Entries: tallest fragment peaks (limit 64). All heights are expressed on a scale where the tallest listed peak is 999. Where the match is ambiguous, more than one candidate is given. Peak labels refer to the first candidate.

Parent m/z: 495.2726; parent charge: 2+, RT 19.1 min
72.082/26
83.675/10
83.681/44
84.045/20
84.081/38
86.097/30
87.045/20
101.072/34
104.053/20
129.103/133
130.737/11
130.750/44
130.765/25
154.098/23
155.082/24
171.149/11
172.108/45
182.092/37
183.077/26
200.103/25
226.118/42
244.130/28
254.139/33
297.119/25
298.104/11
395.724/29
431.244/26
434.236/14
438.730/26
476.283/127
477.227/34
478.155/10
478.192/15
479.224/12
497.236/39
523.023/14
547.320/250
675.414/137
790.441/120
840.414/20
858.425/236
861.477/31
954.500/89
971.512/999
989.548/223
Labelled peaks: 84.045 Imm-Q-NH3 | 84.081 Imm-K-NH3 | 86.097 Imm-L/I | 101.072 a1 | 172.108 a2 | 182.092 b2-H2O | 183.077 b2-NH3 | 200.103 b2 | 297.119 b3-H2O | 298.104 b3-NH3 | 395.724 y7^2 | 431.244 y8^2 | 476.283 y4 | 497.236 b5-NH3 | 547.320 y5 | 675.414 y6 | 790.441 y7 | 861.477 y8
Possible peptides: {"QADKASTRL": "confident"}
Chemical formula: C40H72N14O15
Share of listed intensity explained: 32%
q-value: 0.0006
Protein: Myosin-9 (MYH9, P35579)
Protein's organism: Homo sapiens
Measured neutral mass: 988.531 Da
Residues the ladder does not order: S6-L9

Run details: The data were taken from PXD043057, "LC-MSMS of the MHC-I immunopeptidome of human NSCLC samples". Derived from Homo sapiens. Frozen tumor tissue homogenized in CHAPS lysis buffer; MHC I complexes immunoprecipitated with W6/32 antibody beads, acid-eluted, peptides desalted on C18 stage tips; label-free nanoLC-MS/MS (C18, positive mode) on Q Exactive HF or Orbitrap Exploris 480. These peptides were analyzed without prior protease digestion.